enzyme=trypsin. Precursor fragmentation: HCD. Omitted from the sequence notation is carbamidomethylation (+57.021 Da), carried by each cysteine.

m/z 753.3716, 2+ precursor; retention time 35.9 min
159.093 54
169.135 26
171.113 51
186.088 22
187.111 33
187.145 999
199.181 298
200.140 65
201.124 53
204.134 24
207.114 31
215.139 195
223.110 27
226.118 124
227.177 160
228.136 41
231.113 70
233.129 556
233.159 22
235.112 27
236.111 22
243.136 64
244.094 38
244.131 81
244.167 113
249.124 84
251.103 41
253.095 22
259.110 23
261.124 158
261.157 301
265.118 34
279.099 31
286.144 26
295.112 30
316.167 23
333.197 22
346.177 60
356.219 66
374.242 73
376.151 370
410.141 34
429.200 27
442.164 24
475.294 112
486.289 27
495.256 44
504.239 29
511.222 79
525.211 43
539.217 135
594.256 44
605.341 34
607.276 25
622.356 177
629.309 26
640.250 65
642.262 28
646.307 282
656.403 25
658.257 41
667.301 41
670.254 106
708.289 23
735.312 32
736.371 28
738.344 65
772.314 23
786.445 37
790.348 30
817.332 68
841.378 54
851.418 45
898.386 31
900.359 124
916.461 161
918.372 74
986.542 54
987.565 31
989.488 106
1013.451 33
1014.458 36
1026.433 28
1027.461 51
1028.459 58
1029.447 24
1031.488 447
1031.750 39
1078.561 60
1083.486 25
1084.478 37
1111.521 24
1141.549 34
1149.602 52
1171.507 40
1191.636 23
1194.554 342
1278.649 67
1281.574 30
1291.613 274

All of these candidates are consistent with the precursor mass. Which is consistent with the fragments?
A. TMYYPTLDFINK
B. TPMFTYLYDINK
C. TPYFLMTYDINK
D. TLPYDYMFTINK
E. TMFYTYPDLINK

It's D: TLPYDYMFTINK. Matched b and y fragment ions: 2 for A, 2 for B, 2 for C, 10 for D and 2 for E.

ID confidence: 0.99
Ion assignments: {"261.16": "y2", "374.24": "y3", "475.29": "y4", "622.36": "y5", "916.46": "y7", "1031.49": "y8", "1194.55": "y9", "1291.61": "y10", "646.31": "y10^2", "215.14": "b2", "244.13": "y2-NH3", "736.37": "y6-NH3", "1014.46": "y8-NH3", "1013.45": "b8-H2O", "187.15": "a2", "200.14": "internal IN-CO", "228.14": "internal IN", "231.11": "internal FT-H2O", "233.13": "internal PY-CO", "249.12": "internal FT", "251.10": "internal YD-CO", "261.12": "internal PY", "279.10": "internal YD", "295.11": "internal YM", "376.15": "internal PYD", "410.14": "internal DYM", "442.16": "internal YDY", "539.22": "internal PYDY", "670.25": "internal PYDYM"}